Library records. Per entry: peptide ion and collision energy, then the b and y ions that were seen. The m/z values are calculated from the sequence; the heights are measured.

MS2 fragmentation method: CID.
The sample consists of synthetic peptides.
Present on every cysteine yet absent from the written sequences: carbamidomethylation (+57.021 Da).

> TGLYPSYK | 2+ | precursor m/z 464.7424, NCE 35
147.113	1	y1
159.076	12	b2
247.634	1	y4^2
272.160	30	b3
310.176	1	y2
329.166	1	y5^2
385.708	12	y6^2
397.208	2	y3
414.219	2	y7^2
435.224	21	b4
494.261	65	y4
532.277	1	b5
619.309	1	b6
657.324	100	y5
770.408	40	y6
782.372	2	b7
827.430	10	y7

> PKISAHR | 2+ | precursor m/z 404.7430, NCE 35
175.119	8	y1
213.639	1	b4^2
226.155	35	b2
249.158	1	b5^2
292.169	1	y5^2
312.178	4	y2
339.239	21	b3
356.217	23	y6^2
383.215	7	y3
426.271	2	b4
470.247	40	y4
497.308	2	b5
583.331	100	y5
634.367	9	b6
711.426	5	y6

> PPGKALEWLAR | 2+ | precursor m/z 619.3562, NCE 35
175.119	1	y1
195.113	1	b2
226.137	1	b5^2
246.156	5	y2
252.134	1	b3
347.200	1	b7^2
359.240	7	y3
380.229	7	b4
440.240	1	b8^2
451.266	1	b5
493.793	7	y8^2
496.782	1	b9^2
522.303	10	y9^2
532.300	1	b10^2
545.319	23	y4
564.350	3	b6
570.830	100	y10^2
674.362	11	y5
693.393	7	b7
787.446	17	y6
858.483	30	y7
879.472	3	b8
986.578	3	y8
992.556	5	b9
1043.600	11	y9
1063.594	6	b10
1140.652	9	y10

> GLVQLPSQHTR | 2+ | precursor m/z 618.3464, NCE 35
175.119	1	y1
270.181	4	b3
276.167	3	y2
363.188	1	y6^2
398.240	5	b4
413.226	4	y3
419.730	1	y7^2
480.767	1	b9^2
483.759	11	y8^2
511.324	20	b5
533.294	20	y9^2
541.284	2	y4
589.836	5	y10^2
628.316	3	y5
695.409	1	b7
725.369	100	y6
823.467	3	b8
838.453	22	y7
960.526	3	b9
966.512	10	y8
1061.574	3	b10
1065.580	1	y9

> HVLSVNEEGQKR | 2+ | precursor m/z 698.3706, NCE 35
237.135	25	b2
303.214	2	y2
350.219	7	b3
430.715	1	y7^2
431.272	2	y3
437.251	2	b4
480.249	1	y8^2
488.294	13	y4
523.765	2	y9^2
536.319	5	b5
547.267	1	b10^2
580.307	18	y10^2
611.315	1	b11^2
617.337	11	y5
629.841	27	y11^2
650.362	8	b6
746.379	7	y6
779.405	6	b7
860.422	30	y7
908.447	7	b8
959.490	12	y8
965.469	2	b9
1046.522	44	y9
1093.527	4	b10
1159.607	100	y10
1221.622	8	b11
1258.675	5	y11

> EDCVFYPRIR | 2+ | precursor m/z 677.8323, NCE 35
245.077	1	b2
288.203	1	y2
352.714	1	y5^2
405.107	2	b3
426.248	1	y6^2
444.304	1	y3
504.176	1	b4
534.234	1	b8^2
541.357	6	y4
555.797	100	y8^2
613.311	15	y9^2
651.244	3	b5
704.420	4	y5
814.308	1	b6
851.489	4	y6
911.360	1	b7
950.557	1	y7
1067.462	1	b8
1110.588	1	y8
1180.546	4	b9
1225.615	1	y9